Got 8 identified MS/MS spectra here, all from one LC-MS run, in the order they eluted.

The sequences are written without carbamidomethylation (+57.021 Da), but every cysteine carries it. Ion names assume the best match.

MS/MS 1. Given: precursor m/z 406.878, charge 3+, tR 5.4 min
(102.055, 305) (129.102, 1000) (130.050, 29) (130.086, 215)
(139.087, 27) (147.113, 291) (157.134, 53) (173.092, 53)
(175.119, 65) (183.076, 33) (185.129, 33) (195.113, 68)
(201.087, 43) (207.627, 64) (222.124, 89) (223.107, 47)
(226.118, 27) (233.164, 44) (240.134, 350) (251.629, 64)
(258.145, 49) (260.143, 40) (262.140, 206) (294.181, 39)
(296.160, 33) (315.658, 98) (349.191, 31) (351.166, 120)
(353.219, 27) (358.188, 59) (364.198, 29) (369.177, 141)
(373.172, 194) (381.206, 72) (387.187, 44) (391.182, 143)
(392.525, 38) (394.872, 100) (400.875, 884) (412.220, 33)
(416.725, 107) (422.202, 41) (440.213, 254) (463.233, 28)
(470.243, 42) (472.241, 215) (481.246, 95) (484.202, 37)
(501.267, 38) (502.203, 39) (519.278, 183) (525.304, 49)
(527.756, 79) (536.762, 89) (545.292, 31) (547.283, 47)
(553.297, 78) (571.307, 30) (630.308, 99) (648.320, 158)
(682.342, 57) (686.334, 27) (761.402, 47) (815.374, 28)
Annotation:
y1 147.11
y2 262.14
y3 391.18
y4 519.28
y4 2+ 260.14
y5 648.32
y6 761.40
y6 2+ 381.21
y7 2+ 416.73
y8 2+ 481.25
y9 2+ 545.29
b2 258.15
b3 387.19
b5 571.31
b9 2+ 536.76
y1-H2O 129.10
y1-NH3 130.09
y3-H2O 373.17
y4-H2O 501.27
y4-NH3 2+ 251.63
y5-H2O 630.31
y5-H2O 2+ 315.66
y8-H2O 2+ 472.24
b2-H2O 240.13
b3-H2O 369.18
b4-H2O 440.21
b5-H2O 553.30
b6-H2O 682.34
b8-H2O 2+ 470.24
b9-H2O 2+ 527.76
a1 102.06
prec-H2O 3+ 400.88
internal-AL-CO 157.13
internal-EA-CO 173.09
internal-EA-H2O 183.08
internal-AL 185.13
internal-EA 201.09
Peptide: EKEALEKEDK, secure
Modified residues: none
Share of listed intensity explained: 82%
Bonds covered: 9 of 9
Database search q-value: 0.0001

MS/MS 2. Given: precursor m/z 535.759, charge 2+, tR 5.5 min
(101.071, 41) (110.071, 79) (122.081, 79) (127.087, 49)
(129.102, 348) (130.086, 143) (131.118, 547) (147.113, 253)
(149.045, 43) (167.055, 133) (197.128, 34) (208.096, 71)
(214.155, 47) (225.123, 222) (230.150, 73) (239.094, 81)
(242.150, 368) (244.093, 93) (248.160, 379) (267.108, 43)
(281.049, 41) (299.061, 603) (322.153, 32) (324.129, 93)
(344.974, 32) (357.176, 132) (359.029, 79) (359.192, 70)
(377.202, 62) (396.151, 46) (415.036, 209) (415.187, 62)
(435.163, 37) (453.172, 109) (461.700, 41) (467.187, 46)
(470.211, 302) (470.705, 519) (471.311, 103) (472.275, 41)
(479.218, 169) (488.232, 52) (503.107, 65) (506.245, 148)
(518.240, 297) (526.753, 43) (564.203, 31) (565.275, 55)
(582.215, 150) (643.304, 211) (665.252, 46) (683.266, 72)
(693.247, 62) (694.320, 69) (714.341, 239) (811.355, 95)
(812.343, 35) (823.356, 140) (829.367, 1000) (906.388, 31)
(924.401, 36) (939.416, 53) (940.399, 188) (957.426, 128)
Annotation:
y1 147.11
y2 248.16
y3 377.20
y4 506.25
y5 643.30
y5 2+ 322.15
y6 714.34
y7 829.37
y7 2+ 415.19
y8 957.43
y8 2+ 479.22
b2 242.15
b3 357.18
b5 565.28
b6 694.32
b7 823.36
b8 924.40
y1-H2O 129.10
y1-NH3 130.09
y2-H2O 230.15
y3-H2O 359.19
y4-H2O 488.23
y7-H2O 811.36
y7-NH3 812.34
y8-H2O 939.42
y8-NH3 940.40
y8-H2O 2+ 470.21
y8-NH3 2+ 470.71
b2-NH3 225.12
b8-H2O 906.39
a2 214.16
prec-H2O 2+ 526.75
internal-QD 244.09
internal-HE 267.11
internal-DAH 324.13
internal-HEE 396.15
internal-DAHE 453.17
internal-AHEE 467.19
imm(Q) 101.07
imm(H) 110.07
Peptide: LQDAHEETK, secure
Modified residues: none
Share of listed intensity explained: 68%
Bonds covered: 8 of 8
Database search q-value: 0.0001

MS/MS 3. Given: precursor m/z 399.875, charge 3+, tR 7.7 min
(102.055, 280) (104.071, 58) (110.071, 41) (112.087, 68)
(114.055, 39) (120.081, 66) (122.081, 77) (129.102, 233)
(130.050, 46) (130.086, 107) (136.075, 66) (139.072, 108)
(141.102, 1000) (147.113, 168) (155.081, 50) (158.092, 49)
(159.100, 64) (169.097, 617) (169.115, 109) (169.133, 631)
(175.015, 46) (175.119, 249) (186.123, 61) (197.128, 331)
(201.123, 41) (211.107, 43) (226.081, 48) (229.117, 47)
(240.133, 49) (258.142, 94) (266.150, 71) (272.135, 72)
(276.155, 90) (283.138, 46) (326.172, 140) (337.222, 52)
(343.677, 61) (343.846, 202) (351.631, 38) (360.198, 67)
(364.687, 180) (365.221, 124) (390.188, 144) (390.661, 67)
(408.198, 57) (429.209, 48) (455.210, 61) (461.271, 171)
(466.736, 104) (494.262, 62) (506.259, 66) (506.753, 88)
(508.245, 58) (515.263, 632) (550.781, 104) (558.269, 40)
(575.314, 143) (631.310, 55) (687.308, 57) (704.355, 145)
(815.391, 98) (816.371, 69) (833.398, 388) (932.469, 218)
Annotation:
y1 147.11
y2 276.16
y4 461.27
y5 575.31
y6 704.36
y7 833.40
y8 932.47
y8 2+ 466.74
y9 2+ 515.26
y9 3+ 343.85
y10 2+ 550.78
b2 169.10
b3 266.15
b4 365.22
b5 494.26
y1-H2O 129.10
y1-NH3 130.09
y2-H2O 258.14
y6-H2O 2+ 343.68
y7-H2O 815.39
y7-NH3 816.37
y7-H2O 2+ 408.20
y9-H2O 2+ 506.26
y9-NH3 2+ 506.75
a2 141.10
a4 337.22
internal-PV-CO 169.13
internal-GK 186.12
internal-PV 197.13
internal-VE-CO 201.12
internal-VE-H2O 211.11
internal-VE 229.12
internal-PVE 326.17
internal-ENGK 429.21
internal-PVEE 455.21
imm(E) 102.06
Peptide: PAPVEENGKEK, secure
Modified residues: none
Share of listed intensity explained: 77%
Bonds covered: 9 of 10
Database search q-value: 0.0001

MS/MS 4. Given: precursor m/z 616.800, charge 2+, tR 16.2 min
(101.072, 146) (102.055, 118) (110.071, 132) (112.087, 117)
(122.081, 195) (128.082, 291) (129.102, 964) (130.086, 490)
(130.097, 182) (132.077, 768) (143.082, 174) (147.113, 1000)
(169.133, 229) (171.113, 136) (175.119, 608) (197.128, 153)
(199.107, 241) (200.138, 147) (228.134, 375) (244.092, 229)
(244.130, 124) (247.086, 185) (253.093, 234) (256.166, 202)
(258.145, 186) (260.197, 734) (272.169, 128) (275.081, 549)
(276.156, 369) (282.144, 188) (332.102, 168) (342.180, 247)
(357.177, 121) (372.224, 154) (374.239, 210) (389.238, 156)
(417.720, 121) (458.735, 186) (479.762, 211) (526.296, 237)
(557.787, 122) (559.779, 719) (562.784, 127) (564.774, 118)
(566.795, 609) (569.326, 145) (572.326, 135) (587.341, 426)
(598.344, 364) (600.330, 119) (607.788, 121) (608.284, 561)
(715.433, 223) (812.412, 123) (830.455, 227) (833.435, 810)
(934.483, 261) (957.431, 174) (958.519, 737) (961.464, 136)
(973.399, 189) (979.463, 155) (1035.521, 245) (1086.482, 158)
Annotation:
y1 147.11
y2 260.20
y3 389.24
y5 587.34
y6 715.43
y7 830.46
y9 958.52
y9 2+ 479.76
y10 2+ 559.78
b2 275.08
b3 332.10
b9 973.40
b10 1086.48
y1-H2O 129.10
y1-NH3 130.09
y5-H2O 569.33
a2 247.09
prec-H2O 2+ 607.79
prec-NH3 2+ 608.28
internal-GAD 244.09
imm(E) 102.06
Peptide: NCGADKPTELK, secure
Modified residues: only the fixed ones
Share of listed intensity explained: 45%
Bonds covered: 9 of 10
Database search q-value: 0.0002

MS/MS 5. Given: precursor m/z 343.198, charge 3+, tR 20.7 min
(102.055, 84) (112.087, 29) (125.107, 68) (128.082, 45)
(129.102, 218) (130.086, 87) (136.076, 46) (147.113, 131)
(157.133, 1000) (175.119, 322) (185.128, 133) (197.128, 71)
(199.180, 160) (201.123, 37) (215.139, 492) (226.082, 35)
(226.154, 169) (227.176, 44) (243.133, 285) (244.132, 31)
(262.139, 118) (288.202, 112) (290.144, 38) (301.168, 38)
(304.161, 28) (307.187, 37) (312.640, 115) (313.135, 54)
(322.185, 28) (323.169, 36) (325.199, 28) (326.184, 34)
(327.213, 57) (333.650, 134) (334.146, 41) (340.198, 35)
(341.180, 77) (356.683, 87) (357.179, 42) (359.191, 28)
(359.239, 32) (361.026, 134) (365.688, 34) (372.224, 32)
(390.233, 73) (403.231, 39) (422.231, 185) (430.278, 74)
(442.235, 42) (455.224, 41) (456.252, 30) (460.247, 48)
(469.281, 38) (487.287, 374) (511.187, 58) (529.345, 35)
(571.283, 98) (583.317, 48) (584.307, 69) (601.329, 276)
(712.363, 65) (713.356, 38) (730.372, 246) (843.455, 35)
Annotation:
y1 147.11
y2 262.14
y3 390.23
y4 487.29
y5 601.33
y5 2+ 301.17
y6 730.37
y6 2+ 365.69
y7 843.46
y7 2+ 422.23
b2 185.13
y1-H2O 129.10
y1-NH3 130.09
y3-H2O 372.22
y4-H2O 469.28
y5-H2O 583.32
y5-NH3 584.31
y6-H2O 712.36
y6-H2O 2+ 356.68
y6-NH3 2+ 357.18
a2 157.13
internal-IL-CO 199.18
internal-LE-CO 215.14
internal-PK 226.15
internal-IL 227.18
internal-LE 243.13
internal-NPK 340.20
internal-PKD 341.18
internal-NPKD 455.22
imm(E) 102.06
Peptide: AILENPKDK, secure
Modified residues: none
Share of listed intensity explained: 69%
Bonds covered: 7 of 8
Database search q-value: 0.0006

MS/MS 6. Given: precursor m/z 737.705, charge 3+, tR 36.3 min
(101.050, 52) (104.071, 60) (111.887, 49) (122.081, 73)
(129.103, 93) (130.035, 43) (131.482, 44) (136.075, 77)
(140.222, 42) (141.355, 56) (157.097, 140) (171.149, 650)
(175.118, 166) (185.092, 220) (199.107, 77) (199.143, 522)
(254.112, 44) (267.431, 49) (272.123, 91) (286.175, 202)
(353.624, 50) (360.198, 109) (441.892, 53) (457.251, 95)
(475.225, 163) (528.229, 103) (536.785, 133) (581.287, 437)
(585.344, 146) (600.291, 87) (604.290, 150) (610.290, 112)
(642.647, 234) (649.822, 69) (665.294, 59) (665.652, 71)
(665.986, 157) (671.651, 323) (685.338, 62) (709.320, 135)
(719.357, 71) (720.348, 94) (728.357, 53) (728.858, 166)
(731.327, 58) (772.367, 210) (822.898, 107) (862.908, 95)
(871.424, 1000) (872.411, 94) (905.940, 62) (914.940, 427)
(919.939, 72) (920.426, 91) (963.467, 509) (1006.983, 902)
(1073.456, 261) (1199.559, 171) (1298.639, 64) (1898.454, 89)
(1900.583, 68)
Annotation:
y1 175.12
y4 457.25
y5 585.34
y11 2+ 600.29
y12 1298.64
y12 2+ 649.82
y13 2+ 685.34
y14 2+ 728.86
y15 2+ 772.37
y16 2+ 822.90
y17 2+ 871.42
y18 2+ 914.94
y19 2+ 963.47
y19 3+ 642.65
y20 2+ 1006.98
b2 199.14
b3 286.18
y14-NH3 2+ 720.35
y17-NH3 2+ 862.91
y18-H2O 2+ 905.94
a2 171.15
internal-VG-CO 129.10
internal-VG 157.10
internal-SP 185.09
internal-PT 199.11
internal-SPS-H2O 254.11
internal-SPS 272.12
Peptide: VVSPSPTSSAVGGQEQDKGPQR, secure
Modified residues: none
Share of listed intensity explained: 64%
Bonds covered: 13 of 21
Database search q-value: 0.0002

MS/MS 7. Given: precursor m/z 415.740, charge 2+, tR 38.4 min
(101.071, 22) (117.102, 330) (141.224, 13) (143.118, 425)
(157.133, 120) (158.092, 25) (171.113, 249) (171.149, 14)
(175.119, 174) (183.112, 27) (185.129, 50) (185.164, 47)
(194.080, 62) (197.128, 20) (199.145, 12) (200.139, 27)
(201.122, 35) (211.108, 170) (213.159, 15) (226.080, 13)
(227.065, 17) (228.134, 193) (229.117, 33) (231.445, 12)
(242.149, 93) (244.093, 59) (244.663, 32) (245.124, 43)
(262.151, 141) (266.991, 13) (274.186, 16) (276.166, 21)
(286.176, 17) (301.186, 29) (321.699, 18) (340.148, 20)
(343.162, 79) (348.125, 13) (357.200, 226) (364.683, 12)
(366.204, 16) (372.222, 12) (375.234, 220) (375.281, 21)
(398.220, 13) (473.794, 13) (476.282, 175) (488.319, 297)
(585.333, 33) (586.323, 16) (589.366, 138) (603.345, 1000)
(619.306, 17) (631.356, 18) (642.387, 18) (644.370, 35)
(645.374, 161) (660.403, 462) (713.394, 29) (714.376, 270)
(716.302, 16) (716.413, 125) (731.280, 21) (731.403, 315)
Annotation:
y1 175.12
y2 262.15
y3 375.23
y4 488.32
y4 2+ 244.66
y5 603.35
y6 731.40
y6 2+ 366.20
b2 228.13
b3 343.16
y1-NH3 158.09
y2-NH3 245.12
y5-H2O 585.33
y5-NH3 586.32
y6-H2O 713.39
y6-NH3 714.38
y6-H2O 2+ 357.20
b2-NH3 211.11
a2 200.14
internal-LS-H2O 183.11
internal-LS 201.12
internal-DL 229.12
internal-QD 244.09
imm(Q) 101.07
Peptide: VQDLLSR, secure
Modified residues: none
Share of listed intensity explained: 55%
Bonds covered: 6 of 6
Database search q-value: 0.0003
Looks chimeric with: AVALTVTR/2 at m/z 415.76, with b2 171.11, b3 242.15, y2 276.17, y4 476.28, y5 589.37, y6 660.40

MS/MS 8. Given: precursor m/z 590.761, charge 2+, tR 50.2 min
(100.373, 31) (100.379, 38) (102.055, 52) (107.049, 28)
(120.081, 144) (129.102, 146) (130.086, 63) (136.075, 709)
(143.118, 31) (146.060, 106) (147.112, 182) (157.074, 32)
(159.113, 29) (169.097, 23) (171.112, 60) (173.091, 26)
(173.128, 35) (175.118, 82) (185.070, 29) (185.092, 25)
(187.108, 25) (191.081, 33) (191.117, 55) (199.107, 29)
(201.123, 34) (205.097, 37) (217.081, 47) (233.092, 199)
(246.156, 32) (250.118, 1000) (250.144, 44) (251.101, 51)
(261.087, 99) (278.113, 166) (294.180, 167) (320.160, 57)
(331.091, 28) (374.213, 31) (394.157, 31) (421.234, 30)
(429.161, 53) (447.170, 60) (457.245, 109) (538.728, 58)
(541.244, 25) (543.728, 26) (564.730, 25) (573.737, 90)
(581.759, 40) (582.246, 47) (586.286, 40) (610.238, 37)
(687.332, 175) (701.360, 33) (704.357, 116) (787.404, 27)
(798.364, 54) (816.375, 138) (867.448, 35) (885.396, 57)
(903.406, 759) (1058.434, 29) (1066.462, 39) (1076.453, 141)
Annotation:
y1 147.11
y2 294.18
y3 457.25
y4 586.29
y5 687.33
y6 816.38
y7 903.41
y8 1066.46
b2 278.11
y1-H2O 129.10
y1-NH3 130.09
y6-H2O 798.36
y7-H2O 885.40
b2-NH3 261.09
a2 250.12
prec-H2O 2+ 581.76
prec-NH3 2+ 582.25
internal-SE 217.08
internal-YS-H2O 233.09
internal-YS 251.10
internal-TEY 394.16
internal-SETE 447.17
imm(E) 102.06
imm(F) 120.08
imm(Y) 136.08
Peptide: NYSETEYFK, secure
Modified residues: none
Share of listed intensity explained: 73%
Bonds covered: 8 of 8
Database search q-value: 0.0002

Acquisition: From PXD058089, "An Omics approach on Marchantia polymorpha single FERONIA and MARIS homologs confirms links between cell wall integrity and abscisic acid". The sample is from Marchantia polymorpha. Conditions of this sample: run type: fraction series; material: thallus with rhizoids; pooled conditions: Tak-1, Tak-2, Mpfer-1, Mpmri-1; extract: strong cation exchange fractionation; fraction: SCX fraction 6. The peptides come from proteins digested with trypsin. Spectra from Q Exactive Plus, fragmentation method HCD.